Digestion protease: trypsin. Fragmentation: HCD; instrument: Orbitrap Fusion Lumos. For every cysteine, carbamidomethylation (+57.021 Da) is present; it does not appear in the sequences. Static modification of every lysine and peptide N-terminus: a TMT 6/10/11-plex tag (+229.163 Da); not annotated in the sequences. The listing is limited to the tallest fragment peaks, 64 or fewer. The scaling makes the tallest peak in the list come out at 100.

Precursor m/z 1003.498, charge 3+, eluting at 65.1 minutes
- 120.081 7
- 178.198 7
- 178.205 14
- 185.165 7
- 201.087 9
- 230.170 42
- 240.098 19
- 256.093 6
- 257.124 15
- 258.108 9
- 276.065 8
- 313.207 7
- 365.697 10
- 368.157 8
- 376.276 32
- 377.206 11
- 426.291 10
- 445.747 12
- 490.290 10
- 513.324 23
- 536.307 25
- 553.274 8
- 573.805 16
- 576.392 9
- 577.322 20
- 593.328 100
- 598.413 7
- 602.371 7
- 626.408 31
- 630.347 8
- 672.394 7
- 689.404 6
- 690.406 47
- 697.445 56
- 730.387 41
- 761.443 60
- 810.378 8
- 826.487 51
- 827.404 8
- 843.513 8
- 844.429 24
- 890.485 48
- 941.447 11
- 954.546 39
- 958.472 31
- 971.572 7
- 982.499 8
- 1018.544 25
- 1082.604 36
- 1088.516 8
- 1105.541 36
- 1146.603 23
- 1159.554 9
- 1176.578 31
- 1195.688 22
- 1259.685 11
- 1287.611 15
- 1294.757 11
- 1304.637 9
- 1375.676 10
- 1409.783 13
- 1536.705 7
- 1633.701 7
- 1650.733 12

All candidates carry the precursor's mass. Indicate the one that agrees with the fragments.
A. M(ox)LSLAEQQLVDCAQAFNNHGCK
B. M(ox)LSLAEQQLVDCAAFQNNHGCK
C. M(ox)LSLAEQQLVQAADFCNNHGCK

A
Matched b and y ion counts: 22 for A, 19 for B and 17 for C.

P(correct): 0.99
Fragment matches:
  593.328 y3
  761.443 b5
  697.445 b5-CH4SO
  826.487 b6-CH4SO
  890.485 b6
  690.406 b4
  230.170 intact tag
  730.387 y4
  954.546 b7-CH4SO
  1082.604 b8-CH4SO
  1105.541 y7
  376.276 y1
  626.408 b4-CH4SO
  1176.578 y8
  958.472 y6
  1018.544 b7
  536.307 y2
  844.429 y5
  1146.603 b8
  513.324 b3-CH4SO
  1195.688 b9-CH4SO
  577.322 b3
  240.098 internal-EQ-H2O
  257.124 internal-QQ
  1287.611 y9-NH3
  1409.783 b11-CH4SO
  1650.733 y12
  941.447 y6-NH3
  1259.685 b9
  377.206 b1
  1294.757 b10-CH4SO
  365.697 y4 2+
  426.291 b2-CH4SO
  490.290 b2
  1375.676 y10
  201.087 internal-AE
  1304.637 y9
  258.108 internal-EQ
  1159.554 y8-NH3
  276.065 internal-DC
  1088.516 y7-NH3
  827.404 y5-NH3
  553.274 y7 2+
  1633.701 y12-NH3
  120.081 Imm-F
  672.394 b4-H2O